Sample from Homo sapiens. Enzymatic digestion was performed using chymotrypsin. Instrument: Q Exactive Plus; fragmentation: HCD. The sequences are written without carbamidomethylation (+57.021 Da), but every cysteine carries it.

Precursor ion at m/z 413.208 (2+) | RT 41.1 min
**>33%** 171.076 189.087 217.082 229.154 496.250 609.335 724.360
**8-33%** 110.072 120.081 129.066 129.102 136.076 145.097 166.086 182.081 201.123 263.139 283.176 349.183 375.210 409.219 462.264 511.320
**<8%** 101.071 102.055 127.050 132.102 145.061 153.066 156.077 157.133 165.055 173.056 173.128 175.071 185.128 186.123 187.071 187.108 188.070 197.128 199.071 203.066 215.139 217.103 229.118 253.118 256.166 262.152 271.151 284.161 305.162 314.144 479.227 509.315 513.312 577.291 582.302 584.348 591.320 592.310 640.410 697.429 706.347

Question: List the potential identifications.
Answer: TDLSSRF
Confidence: near certain, 99%

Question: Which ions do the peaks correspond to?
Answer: {"120.081": "imm F", "166.086": "y1", "173.128": "internal LS-28", "175.071": "internal SS", "189.087": "a2", "199.071": "b2-18", "201.123": "internal LS", "217.082": "b2", "229.118": "internal DL", "305.162": "y2-17", "409.219": "y3", "479.227": "y4-17", "496.250": "y4", "591.320": "y5-18", "592.310": "y5-17", "609.335": "y5", "706.347": "y6-18", "724.360": "y6"}

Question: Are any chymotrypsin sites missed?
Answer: 1, after L3.

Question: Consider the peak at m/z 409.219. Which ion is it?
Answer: m/z 409.219 corresponds to y3, i.e. the last 3 residues (SRF), charge 1+.

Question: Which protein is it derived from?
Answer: X-ray repair cross-complementing protein 5 (XRCC5, P13010), residues 136 to 142.